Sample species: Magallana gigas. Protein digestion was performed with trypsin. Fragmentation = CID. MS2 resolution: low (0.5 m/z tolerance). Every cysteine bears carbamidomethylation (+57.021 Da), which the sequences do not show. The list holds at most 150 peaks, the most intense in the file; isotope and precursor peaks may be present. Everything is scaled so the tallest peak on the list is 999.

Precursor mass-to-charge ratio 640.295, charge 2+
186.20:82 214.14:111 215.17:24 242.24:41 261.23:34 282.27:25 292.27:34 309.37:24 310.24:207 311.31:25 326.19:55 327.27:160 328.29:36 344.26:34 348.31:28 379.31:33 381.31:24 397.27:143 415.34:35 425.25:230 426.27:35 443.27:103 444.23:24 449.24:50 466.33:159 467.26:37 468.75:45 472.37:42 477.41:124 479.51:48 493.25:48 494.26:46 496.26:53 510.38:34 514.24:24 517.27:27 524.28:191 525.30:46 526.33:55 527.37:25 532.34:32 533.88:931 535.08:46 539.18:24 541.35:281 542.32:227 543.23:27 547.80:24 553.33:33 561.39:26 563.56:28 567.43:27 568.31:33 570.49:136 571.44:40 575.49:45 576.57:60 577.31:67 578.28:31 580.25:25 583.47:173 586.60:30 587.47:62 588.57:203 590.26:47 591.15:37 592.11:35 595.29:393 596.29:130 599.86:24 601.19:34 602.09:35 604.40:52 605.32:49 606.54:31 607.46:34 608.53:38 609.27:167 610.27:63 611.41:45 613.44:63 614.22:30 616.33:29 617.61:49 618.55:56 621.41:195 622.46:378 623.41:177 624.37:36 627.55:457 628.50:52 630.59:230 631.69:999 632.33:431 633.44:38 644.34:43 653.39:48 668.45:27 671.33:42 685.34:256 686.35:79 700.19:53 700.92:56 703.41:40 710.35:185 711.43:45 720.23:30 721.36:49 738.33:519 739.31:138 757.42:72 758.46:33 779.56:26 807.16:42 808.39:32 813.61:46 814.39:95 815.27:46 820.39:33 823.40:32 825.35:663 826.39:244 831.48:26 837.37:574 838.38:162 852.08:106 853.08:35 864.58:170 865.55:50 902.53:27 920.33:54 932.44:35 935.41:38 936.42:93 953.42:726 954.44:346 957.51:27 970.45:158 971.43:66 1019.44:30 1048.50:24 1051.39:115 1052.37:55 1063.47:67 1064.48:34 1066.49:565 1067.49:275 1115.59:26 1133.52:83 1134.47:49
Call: EVDVVECTSNK [99%]
Modifications: only the fixed ones | Elemental formula: C51H86N14O22S | Calculated mass: 1278.5762 Da | Intensity explained: 24% | Order not shown by the fragments: E1-V2
Assignments: 261.23 [y(2)]; 326.19 [b(3)-H2O]; 344.26 [b(3)]; 348.31 [y(3)]; 425.25 [b(4)-H2O]; 426.27 [b(4)-H2O+i]; 443.27 [b(4)]; 444.23 [b(4)+i]; 449.24 [y(4)]; 524.28 [b(5)-H2O]; 525.30 [b(5)-H2O+i]; 609.27 [y(5)]; 610.27 [y(5)+i]; 631.69 [precursor-H2O^2]; 653.39 [b(6)-H2O]; 671.33 [b(6)]; 738.33 [y(6)]; 739.31 [y(6)+i]; 831.48 [b(7)]; 837.37 [y(7)]; 838.38 [y(7)+i]; 932.44 [b(8)]; 936.42 [y(8)]; 1019.44 [b(9)]; 1051.39 [y(9)]; 1052.37 [y(9)+i]; 1133.52 [b(10)]; 1134.47 [b(10)+i]